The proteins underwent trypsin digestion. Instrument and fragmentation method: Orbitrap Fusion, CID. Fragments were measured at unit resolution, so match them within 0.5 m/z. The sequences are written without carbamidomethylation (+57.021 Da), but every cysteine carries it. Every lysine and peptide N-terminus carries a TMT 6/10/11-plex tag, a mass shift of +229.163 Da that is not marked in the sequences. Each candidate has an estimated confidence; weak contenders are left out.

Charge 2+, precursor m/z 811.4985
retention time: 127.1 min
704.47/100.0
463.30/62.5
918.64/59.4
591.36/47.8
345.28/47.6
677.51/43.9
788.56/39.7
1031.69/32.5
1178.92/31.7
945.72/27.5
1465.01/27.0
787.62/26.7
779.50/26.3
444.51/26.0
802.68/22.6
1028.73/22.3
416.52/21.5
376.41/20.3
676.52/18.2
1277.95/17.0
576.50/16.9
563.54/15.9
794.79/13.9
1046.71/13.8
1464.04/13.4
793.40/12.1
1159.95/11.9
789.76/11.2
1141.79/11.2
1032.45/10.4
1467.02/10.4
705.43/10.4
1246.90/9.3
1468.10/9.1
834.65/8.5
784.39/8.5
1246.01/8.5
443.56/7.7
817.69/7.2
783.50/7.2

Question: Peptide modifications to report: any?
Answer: None.

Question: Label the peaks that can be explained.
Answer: 376.41 is y_1 | 463.30 is y_2 | 576.50 is y_3 | 677.51 is y_4 | 918.64 is y_6 | 1031.69 is y_7 | 1178.92 is y_8 | 1277.95 is y_9 | 345.28 is b_1 | 444.51 is b_2 | 591.36 is b_3 | 704.47 is b_4 | 817.69 is b_5 | 945.72 is b_6 | 1046.71 is b_7 | 1246.90 is b_9 | 787.62 is y_5-H2O | 788.56 is y_5-NH3 | 1028.73 is b_7-H2O | 1141.79 is b_8-H2O | 563.54 is a_3 | 676.52 is a_4 | 802.68 is parent-H2O++ | 705.43 is b_4 13C | 789.76 is y_5-NH3 13C

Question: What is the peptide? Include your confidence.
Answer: DVFIIQTISK
Confidence in the match: 99%

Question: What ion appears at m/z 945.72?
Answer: The identity of the m/z 945.72 peak is b_6: the first 6 residues (DVFIIQ), charge 1+.